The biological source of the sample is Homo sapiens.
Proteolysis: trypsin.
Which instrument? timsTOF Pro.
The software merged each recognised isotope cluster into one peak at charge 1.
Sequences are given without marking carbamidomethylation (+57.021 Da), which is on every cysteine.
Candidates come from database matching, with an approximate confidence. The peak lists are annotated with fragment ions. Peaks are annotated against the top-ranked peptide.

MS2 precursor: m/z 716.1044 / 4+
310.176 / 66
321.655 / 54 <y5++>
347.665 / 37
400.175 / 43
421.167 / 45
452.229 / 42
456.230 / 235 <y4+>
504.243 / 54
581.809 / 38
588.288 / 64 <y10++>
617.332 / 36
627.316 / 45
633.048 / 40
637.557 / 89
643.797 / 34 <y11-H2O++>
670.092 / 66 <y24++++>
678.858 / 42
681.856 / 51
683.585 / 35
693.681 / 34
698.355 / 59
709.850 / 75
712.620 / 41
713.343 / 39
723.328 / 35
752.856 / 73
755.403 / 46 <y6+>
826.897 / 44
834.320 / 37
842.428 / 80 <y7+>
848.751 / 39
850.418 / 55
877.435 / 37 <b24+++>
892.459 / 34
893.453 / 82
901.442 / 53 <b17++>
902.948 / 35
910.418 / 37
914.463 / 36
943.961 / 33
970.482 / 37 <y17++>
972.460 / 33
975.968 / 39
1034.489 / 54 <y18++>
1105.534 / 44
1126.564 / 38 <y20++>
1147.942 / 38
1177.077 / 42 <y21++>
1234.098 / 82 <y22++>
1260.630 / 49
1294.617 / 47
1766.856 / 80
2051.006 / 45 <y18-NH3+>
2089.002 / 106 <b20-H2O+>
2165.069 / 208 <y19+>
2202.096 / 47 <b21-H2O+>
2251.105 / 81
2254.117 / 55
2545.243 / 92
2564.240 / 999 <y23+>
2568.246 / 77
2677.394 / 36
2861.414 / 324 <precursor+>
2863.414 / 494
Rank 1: SPLPNTSPQGTNHLIEDFASLWHSGR, probability 0.99
Modifications: none
Elemental formula: C126H189N37O40
Backbone bonds with an ion: 15 of 25
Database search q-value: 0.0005
Source protein: Protein prune homolog 2 (PRUNE2, Q8WUY3)
Location: 748-773
Measured neutral mass: 2860.388 Da